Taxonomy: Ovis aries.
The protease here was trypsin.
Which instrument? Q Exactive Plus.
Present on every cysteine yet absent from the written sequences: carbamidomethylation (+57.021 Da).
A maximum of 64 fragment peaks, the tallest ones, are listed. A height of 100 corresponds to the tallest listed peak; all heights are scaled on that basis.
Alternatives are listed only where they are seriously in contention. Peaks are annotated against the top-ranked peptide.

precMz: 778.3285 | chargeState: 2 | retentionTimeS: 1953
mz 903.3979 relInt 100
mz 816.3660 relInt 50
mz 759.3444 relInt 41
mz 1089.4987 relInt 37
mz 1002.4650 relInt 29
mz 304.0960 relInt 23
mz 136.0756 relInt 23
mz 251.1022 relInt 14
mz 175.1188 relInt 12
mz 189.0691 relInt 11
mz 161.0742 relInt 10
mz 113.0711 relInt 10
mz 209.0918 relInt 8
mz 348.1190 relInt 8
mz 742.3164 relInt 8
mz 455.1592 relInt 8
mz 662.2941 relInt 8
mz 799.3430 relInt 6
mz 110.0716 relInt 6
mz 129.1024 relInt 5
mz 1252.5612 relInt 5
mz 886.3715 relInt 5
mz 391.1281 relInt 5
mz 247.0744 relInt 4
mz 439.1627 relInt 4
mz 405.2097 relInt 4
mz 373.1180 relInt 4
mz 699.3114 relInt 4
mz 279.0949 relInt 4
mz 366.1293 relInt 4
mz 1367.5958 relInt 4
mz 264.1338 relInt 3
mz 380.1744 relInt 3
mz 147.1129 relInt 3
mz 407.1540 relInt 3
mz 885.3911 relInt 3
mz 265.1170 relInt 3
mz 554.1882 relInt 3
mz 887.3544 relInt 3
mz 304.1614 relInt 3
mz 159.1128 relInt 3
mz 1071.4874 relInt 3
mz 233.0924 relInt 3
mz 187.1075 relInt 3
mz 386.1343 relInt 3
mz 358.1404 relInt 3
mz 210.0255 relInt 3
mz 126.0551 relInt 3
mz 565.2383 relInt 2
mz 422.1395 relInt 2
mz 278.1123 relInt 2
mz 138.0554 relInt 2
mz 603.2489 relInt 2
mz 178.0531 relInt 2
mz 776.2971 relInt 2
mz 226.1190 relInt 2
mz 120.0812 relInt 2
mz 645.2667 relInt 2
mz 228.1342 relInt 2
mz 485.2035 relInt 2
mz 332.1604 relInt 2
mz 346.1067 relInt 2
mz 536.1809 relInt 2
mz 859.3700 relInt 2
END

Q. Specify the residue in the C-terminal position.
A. R, arginine.

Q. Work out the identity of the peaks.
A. {"y1": 175.1188, "y2": 304.1614, "y3": 405.2097, "y4": 565.2383, "y5": 662.2941, "y6": 759.3444, "y7": 816.3660, "y8": 903.3979, "y9": 1002.4650, "y10": 1089.4987, "y11": 1252.5612, "y12": 1367.5958, "b2": 189.0691, "b3": 304.0960, "b5": 554.1882, "y5-NH3": 645.2667, "y6-NH3": 742.3164, "y7-NH3": 799.3430, "y8-H2O": 885.3911, "y8-NH3": 886.3715, "y10-H2O": 1071.4874, "b5-H2O": 536.1809, "a2": 161.0742, "int SV-CO": 159.1128, "int SV": 187.1075, "int YS-H2O": 233.0924, "int MD": 247.0744, "int YS": 251.1022, "int DY": 279.0949, "int DYS-H2O": 348.1190, "int DYS": 366.1293, "int CTE-H2O": 373.1180, "int CTE": 391.1281, "Y immonium": 136.0756}

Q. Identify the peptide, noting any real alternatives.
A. GMDYSVSGPPCTER
Est. probability: 0.99